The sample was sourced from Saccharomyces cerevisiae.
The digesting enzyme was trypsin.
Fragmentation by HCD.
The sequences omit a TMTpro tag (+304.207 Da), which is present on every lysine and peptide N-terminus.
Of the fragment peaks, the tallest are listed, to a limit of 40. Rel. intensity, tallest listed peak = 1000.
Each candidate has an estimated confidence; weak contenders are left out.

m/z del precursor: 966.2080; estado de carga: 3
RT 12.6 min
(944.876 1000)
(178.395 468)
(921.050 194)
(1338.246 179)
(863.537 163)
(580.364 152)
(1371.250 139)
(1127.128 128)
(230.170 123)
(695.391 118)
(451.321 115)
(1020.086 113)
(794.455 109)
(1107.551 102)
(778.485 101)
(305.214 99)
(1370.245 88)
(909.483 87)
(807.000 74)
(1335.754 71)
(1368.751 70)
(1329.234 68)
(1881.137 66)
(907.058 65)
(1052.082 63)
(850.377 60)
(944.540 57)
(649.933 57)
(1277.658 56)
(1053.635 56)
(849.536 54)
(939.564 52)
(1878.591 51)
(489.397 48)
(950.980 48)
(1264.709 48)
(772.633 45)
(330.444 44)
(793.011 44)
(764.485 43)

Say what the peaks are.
[(451.321, "y1"), (580.364, "y2"), (695.391, "y3"), (794.455, "y4"), (909.483, "y5"), (649.933, "b3++"), (778.485, "b5++"), (807.000, "b6++"), (863.537, "b7++"), (921.050, "b8++"), (1052.082, "b10++"), (1107.551, "y7-CH4SO"), (1277.658, "y9-CH4SO"), (944.876, "p-CH4SO+++"), (305.214, "tag ion")]

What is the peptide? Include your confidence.
1) KKEEQGIDM[+15.9949]DVDEK (99%)

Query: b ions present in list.
b3, b5, b6, b7, b8 and b10.

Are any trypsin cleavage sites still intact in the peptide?
The sequence shows 2: after K1 and K2.